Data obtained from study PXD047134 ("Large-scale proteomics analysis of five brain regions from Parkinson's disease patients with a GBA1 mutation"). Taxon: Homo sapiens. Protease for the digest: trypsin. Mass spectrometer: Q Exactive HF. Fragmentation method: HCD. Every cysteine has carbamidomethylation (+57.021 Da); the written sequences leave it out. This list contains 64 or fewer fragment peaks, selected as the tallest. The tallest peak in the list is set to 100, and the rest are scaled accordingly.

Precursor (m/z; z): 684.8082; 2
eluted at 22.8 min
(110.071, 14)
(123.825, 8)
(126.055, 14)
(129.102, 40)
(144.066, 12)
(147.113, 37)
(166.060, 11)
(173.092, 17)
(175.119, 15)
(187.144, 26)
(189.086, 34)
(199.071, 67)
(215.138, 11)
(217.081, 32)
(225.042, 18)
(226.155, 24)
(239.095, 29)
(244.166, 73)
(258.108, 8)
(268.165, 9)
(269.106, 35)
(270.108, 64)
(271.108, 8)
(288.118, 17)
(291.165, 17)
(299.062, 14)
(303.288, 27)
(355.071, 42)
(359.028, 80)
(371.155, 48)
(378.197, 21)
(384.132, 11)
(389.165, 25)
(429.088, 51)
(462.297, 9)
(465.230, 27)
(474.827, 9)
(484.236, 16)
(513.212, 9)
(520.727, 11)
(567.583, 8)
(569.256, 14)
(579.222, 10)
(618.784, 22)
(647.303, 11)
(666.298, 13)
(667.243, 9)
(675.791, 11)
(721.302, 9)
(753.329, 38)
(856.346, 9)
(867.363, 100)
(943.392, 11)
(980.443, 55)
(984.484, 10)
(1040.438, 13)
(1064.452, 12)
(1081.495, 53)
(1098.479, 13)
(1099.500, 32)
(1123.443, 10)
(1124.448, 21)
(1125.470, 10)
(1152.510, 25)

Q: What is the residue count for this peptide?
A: Residues: 13.

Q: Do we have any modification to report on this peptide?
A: No modifications to list.

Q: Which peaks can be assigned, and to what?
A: {"y1 +K": 147.11, "y3 +GS": 291.17, "y4 +S": 378.20, "y5 +S": 465.23, "y8 +NCQ": 867.36, "y9 +L": 980.44, "y10 +T": 1081.50, "b2 +DT": 217.08, "b3 +A": 288.12, "b4 +T": 389.17, "y1-18": 129.10, "y12-17^2": 618.78, "b2-18": 199.07, "b3-18": 270.11, "b4-18": 371.16, "b5-18": 484.24, "a2": 189.09, "internal-TA": 173.09, "internal-TL-28": 187.14, "internal-TL": 215.14}

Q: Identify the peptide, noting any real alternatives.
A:
* DTATLNCQSSGSK: 0.99

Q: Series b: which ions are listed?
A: b2, b3 and b4.

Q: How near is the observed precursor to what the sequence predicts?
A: The calculated m/z equals 684.8066; accordingly, the error equals +2.3 ppm.